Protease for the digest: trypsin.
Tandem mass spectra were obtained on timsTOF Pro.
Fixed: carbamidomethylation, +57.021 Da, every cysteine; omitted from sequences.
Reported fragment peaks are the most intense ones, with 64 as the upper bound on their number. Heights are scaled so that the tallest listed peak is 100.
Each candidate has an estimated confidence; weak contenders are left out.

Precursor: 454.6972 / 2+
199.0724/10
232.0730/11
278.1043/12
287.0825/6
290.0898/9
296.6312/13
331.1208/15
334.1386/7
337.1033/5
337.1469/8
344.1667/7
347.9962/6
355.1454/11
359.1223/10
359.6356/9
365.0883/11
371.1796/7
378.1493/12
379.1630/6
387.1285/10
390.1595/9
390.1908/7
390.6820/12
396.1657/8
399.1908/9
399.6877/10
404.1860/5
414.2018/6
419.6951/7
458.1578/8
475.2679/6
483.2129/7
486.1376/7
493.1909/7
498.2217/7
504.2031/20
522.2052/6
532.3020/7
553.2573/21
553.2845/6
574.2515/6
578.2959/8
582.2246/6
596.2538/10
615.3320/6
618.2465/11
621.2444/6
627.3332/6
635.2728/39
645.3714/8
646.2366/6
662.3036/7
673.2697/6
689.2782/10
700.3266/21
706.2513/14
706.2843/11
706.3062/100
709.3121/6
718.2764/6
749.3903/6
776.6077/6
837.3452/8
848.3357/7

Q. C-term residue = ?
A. R = arginine.

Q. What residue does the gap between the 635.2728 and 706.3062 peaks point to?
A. Gap: 71.0334 | Match: alanine (A) | Residue mass: 71.0371

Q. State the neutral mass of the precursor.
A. 907.380 Da, the result of (m/z minus 1.00728) times 2.

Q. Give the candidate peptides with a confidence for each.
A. AMANCWR
Assignment confidence: 90%
Lower-ranked matches: none

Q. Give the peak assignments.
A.
344.1667,y2-17
504.2031,y3-17
618.2465,y4-17
635.2728,y4
689.2782,y5-17
706.3062,y5
837.3452,y6

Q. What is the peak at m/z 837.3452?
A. Ion y6 is the peak at m/z 837.3452: the last 6 residues (MANCWR), charge 1+.

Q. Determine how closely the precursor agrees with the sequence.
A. Error in ppm: +0.6 (calculated m/z 454.6969).

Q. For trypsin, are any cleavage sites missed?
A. No, none.

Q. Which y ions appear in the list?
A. y4, y5 and y6.